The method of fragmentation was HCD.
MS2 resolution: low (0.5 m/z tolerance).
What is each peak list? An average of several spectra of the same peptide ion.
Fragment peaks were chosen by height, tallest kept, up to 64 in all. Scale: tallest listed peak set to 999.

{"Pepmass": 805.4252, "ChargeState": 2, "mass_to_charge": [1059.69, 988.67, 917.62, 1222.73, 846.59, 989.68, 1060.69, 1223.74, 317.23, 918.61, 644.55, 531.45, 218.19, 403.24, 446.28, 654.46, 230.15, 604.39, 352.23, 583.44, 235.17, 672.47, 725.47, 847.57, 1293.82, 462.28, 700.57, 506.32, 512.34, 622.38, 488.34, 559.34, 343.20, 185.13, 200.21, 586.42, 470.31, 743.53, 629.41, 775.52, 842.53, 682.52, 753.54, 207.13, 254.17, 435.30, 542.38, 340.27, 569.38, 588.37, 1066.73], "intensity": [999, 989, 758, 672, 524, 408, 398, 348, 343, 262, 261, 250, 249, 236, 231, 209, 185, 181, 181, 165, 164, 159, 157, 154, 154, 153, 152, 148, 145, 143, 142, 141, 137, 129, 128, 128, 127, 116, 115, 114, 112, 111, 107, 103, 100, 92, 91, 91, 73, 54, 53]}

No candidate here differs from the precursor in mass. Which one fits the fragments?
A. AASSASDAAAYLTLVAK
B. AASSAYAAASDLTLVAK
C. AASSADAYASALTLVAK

Candidate B. b and y ions matched in the spectrum: 7 for A, 12 for B and 7 for C.

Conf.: 99%
Matched peaks: {"200.21": "y2-H2O", "218.19": "y2", "230.15": "b3", "317.23": "b4 or y3", "531.45": "y5", "604.39": "b7-H2O", "622.38": "b7", "644.55": "y6", "725.47": "y15-H2O^2", "846.59": "y8", "847.57": "y8 13C", "917.62": "y9", "918.61": "y9 13C", "988.67": "y10", "989.68": "y10 13C", "1059.69": "y11", "1060.69": "y11 13C", "1222.73": "y12", "1223.74": "y12 13C", "1293.82": "y13"}